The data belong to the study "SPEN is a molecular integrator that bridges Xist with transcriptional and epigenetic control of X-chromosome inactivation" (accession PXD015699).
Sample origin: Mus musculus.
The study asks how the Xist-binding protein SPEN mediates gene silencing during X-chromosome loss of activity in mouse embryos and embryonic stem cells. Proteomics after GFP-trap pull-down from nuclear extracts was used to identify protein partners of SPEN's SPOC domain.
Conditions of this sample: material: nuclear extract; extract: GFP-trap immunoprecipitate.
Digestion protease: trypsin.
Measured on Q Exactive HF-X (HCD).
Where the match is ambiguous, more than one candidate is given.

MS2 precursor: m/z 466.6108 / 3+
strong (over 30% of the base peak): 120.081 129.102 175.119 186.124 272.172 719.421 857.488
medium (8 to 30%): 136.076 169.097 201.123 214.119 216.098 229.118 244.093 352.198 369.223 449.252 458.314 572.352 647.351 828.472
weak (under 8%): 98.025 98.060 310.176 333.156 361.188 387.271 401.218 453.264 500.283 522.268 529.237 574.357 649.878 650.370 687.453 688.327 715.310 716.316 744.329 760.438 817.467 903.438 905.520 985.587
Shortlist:
- VEALKPLFVEPR: 99%
Modifications: none; Precursor mass error: +2.0 ppm; Source protein: Regulator of telomere elongation helicase 1 (Rtel1, Q0VGM9); Position in protein: 582-593; Organism: Mus musculus; Precursor neutral mass: 1396.811 Da; Order not fixed by the main ion series: A3-L4
Assigned peaks: 175.119 (y1), 272.172 (y2), 401.218 (y3), 500.283 (y4), 647.351 (y5), 760.438 (y6), 857.488 (y7), 985.587 (y8), 649.878 (y11 2+), 229.118 (b2), 201.123 (a2), 120.081 (immonium F)